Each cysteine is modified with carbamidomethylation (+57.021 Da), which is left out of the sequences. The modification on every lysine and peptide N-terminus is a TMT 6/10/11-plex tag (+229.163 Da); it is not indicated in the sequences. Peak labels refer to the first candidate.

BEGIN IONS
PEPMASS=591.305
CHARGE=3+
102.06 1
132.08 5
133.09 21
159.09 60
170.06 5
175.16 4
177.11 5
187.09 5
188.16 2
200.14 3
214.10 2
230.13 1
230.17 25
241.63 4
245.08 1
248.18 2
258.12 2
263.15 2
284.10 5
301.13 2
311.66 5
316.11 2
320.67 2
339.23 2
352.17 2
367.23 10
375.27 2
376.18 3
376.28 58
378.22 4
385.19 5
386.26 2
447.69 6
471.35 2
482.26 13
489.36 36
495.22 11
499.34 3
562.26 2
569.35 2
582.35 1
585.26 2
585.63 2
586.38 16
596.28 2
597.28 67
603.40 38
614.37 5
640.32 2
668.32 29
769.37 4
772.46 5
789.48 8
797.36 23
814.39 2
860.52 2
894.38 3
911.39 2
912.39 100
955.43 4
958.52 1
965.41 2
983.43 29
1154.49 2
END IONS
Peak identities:
376.28	y1+
489.36	y2+
603.40	y3+
789.48	y4+
860.52	y5+
367.23	b1+
482.26	b2+
241.63	b2++
597.28	b3+
668.32	b4+
797.36	b5+
912.39	b6+
983.43	b7+
585.26	b8++
471.35	y2-H2O+
586.38	y3-NH3+
772.46	y4-NH3+
958.52	y6-NH3+
894.38	b6-H2O+
447.69	b6-H2O++
965.41	b7-H2O+
339.23	a1+
640.32	a4+
769.37	a5+
955.43	a7+
585.63	parent-NH3+++
230.13	internal AW-CO
245.08	internal ED
258.12	internal AW
301.13	internal WN
316.11	internal N[+0.9840]AE
102.06	Imm-E
159.09	Imm-W
230.17	whole tag
Sequence: HDN[+0.9840]AEDAWNLK
Confidence: secure
Theoretical neutral mass: 1770.8943 Da
Cleavages seen: 10 of 10
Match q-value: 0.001
Source protein: Leucine-rich PPR motif-containing protein, mitochondrial (Lrpprc, Q6PB66)
Position in protein: 723-733
Protein's organism: Mus musculus
Order not fixed by the main ion series: none

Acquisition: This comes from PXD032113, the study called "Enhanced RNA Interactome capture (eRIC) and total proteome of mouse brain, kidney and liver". Sample species: Mus musculus. Recorded for this sample: strain: C57BL/6J; genotype: wild type. The proteins had been digested by trypsin. Which instrument? Orbitrap Fusion Lumos.